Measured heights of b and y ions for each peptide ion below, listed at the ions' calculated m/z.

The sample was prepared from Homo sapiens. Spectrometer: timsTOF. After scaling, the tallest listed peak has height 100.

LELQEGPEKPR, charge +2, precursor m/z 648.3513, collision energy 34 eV
```
x=243.134 y=73 b2
x=272.172 y=96 y2
x=356.218 y=55 b3
x=400.267 y=46 y3
x=484.277 y=52 b4
x=529.309 y=43 y4
x=613.319 y=55 b5
x=626.362 y=77 y5
x=670.341 y=36 b6
x=683.383 y=97 y6
x=812.426 y=100 y7
x=896.436 y=28 b8
x=940.485 y=26 y8
x=1024.531 y=29 b9
x=1053.569 y=55 y9
x=1182.611 y=64 y10
```

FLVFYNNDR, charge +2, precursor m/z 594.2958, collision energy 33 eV
```
x=261.160 y=17 b2
x=360.228 y=32 b3
x=518.232 y=32 y4
x=681.295 y=43 y5
x=828.363 y=100 y6
x=898.446 y=19 b7
x=927.432 y=24 y7
x=1040.516 y=32 y8
```

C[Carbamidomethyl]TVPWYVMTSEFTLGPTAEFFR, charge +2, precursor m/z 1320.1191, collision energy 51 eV
```
x=598.298 y=95 y4
x=807.349 y=92 b6
x=867.436 y=100 y7
x=906.418 y=65 b7
x=1138.589 y=53 y10
x=1501.649 y=85 b12
```

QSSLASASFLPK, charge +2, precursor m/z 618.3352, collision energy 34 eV
```
x=244.166 y=61 y2
x=504.318 y=100 y4
x=591.350 y=66 y5
x=662.387 y=77 y6
x=749.419 y=50 y7
x=820.456 y=51 y8
x=933.540 y=35 y9
x=992.505 y=29 b10
x=1020.572 y=47 y10
x=1107.604 y=43 y11
```

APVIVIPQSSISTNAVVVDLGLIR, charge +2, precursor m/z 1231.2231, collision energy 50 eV
```
x=381.250 y=81 b4
x=458.309 y=35 y4
x=480.318 y=69 b5
x=571.393 y=50 y5
x=593.402 y=100 b6
x=686.420 y=53 y6
x=785.488 y=47 y7
x=818.513 y=43 b8
x=884.556 y=45 y8
x=905.545 y=28 b9
x=983.625 y=38 y9
x=992.578 y=60 b10
x=1269.753 y=26 y12
x=1356.785 y=26 y13
```

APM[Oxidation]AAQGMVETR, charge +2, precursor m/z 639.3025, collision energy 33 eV
```
x=276.167 y=44 y2
x=316.133 y=58 b3
x=387.170 y=61 b4
x=458.207 y=75 b5
x=504.278 y=30 y4
x=586.265 y=56 b6
x=635.318 y=50 y5
x=692.340 y=79 y6
x=820.398 y=55 y7
x=873.396 y=29 b9
x=891.435 y=47 y8
x=962.472 y=43 y9
x=1002.438 y=66 b10
x=1109.508 y=100 y10
```

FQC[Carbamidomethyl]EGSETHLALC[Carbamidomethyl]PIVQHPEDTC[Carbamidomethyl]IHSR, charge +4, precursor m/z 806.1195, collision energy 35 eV
```
x=276.134 y=25 b2
x=387.190 y=74 y6++
x=436.165 y=93 b3
x=538.709 y=93 b9++
x=557.751 y=84 y9++
x=565.208 y=64 b4
x=622.229 y=49 b5
x=630.769 y=63 b11++
x=672.325 y=45 y5
x=687.311 y=100 b12++
x=690.310 y=91 y11++
x=739.844 y=33 y12++
x=773.372 y=37 y6
x=796.386 y=47 y13++
x=844.912 y=73 y14++
x=872.395 y=66 b15++
x=924.928 y=50 y15++
x=981.470 y=73 y16++
x=1016.988 y=78 y17++
x=1017.442 y=35 y8
x=1054.488 y=31 b18++
x=1073.530 y=67 y18++
x=1076.410 y=20 b9
x=1114.495 y=40 y9
x=1142.060 y=63 y19++
x=1192.583 y=69 y20++
x=1251.553 y=52 y10
x=1257.105 y=55 y21++
x=1373.615 y=42 b12
x=1478.681 y=45 y12
x=1533.646 y=47 b13
```

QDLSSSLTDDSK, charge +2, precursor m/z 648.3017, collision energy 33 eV
```
x=234.145 y=78 y2
x=244.093 y=100 b2
x=349.172 y=58 y3
x=357.177 y=43 b3
x=444.209 y=38 b4
x=464.199 y=36 y4
x=565.246 y=63 y5
x=618.273 y=28 b6
x=678.330 y=39 y6
x=765.362 y=39 y7
x=832.405 y=76 b8
x=852.395 y=36 y8
x=939.427 y=25 y9
x=1052.511 y=29 y10
x=1167.538 y=40 y11
```

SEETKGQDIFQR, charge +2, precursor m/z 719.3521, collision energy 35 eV
```
x=217.082 y=49 b2
x=303.178 y=21 y2
x=346.124 y=34 b3
x=447.172 y=45 b4
x=450.246 y=100 y3
x=563.330 y=57 y4
x=575.267 y=39 b5
x=632.289 y=28 b6
x=678.357 y=64 y5
x=760.347 y=41 b7
x=806.416 y=17 y6
x=863.437 y=62 y7
x=875.374 y=41 b8
x=988.458 y=21 b9
x=991.532 y=29 y8
x=1092.580 y=38 y9
x=1221.622 y=26 y10
```

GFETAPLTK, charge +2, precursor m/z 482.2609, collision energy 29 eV
```
x=248.160 y=21 y2
x=334.140 y=41 b3
x=361.245 y=14 y3
x=435.187 y=14 b4
x=458.297 y=21 y4
x=529.334 y=50 y5
x=603.277 y=10 b6
x=630.382 y=100 y6
x=759.425 y=71 y7
x=817.409 y=23 b8
```